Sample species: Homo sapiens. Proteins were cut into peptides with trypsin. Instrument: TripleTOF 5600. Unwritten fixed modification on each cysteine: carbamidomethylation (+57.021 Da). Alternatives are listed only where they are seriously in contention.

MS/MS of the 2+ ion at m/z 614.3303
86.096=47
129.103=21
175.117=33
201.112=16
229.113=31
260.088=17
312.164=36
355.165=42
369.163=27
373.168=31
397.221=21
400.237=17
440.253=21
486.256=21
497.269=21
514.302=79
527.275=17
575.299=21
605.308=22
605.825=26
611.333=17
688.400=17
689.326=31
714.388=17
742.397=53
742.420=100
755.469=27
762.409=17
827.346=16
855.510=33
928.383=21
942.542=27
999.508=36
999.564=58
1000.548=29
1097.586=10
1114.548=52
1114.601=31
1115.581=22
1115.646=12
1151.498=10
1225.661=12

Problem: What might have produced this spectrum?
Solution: IDGSLEVPLER - confident, 99%

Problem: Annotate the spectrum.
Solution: 86.096 -> Imm-L/I, 175.117 -> y1, 260.088 -> int DGS, 355.165 -> b4-H2O, 373.168 -> b4, 486.256 -> b5, 497.269 -> y4-NH3, 514.302 -> y4, 605.825 -> precursor-NH3²⁺, 714.388 -> b7, 742.420 -> y6, 855.510 -> y7, 942.542 -> y8, 999.564 -> y9, 1114.601 -> y10

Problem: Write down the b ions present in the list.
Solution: b4, b5 and b7.

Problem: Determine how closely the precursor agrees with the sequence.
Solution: That is an error of -3.8 ppm, since the calculated m/z is 614.3326.

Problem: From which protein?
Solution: Integrator complex subunit 13 (INTS13, Q9NVM9), residues 437 to 447.

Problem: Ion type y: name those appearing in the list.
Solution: y1, y4, y6, y7, y8, y9 and y10.